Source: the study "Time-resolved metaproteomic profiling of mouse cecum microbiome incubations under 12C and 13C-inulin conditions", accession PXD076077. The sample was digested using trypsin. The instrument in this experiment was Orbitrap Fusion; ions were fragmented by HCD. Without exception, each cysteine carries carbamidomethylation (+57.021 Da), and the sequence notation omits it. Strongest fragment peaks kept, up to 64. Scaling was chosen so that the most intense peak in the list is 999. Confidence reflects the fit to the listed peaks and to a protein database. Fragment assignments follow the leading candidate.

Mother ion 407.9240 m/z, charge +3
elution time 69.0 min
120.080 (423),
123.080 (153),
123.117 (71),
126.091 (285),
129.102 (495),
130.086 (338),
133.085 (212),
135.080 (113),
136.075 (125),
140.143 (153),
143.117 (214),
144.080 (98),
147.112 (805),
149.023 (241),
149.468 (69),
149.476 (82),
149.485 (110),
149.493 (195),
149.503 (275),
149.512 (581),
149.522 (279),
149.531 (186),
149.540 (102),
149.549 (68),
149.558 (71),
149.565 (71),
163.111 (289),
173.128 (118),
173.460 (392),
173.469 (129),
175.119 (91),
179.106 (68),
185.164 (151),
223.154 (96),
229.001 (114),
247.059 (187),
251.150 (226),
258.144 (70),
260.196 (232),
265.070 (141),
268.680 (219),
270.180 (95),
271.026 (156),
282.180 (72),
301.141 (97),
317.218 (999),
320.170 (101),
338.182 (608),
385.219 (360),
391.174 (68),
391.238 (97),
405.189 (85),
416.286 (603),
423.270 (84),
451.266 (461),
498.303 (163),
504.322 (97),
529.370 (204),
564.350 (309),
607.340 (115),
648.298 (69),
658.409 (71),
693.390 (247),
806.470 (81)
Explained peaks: 147.112 -> y_1 | 260.196 -> y_2 | 317.218 -> y_3 | 416.286 -> y_4 | 529.370 -> y_5 | 658.409 -> y_6 | 338.182 -> b_3 | 451.266 -> b_4 | 564.350 -> b_5 | 693.390 -> b_6 | 806.470 -> b_7 | 129.102 -> y_1-H2O | 130.086 -> y_1-NH3 | 320.170 -> b_3-H2O | 173.128 -> a_2 | 423.270 -> a_4 | 270.180 -> internal LVG
Sequence: SLHLLELVGLK
Probability: 99%
Chemical formula: C57H100N14O15; Theoretical neutral mass: 1220.7493 Da; Mass error: +0.7 ppm; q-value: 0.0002; Observed mass: 1220.750 Da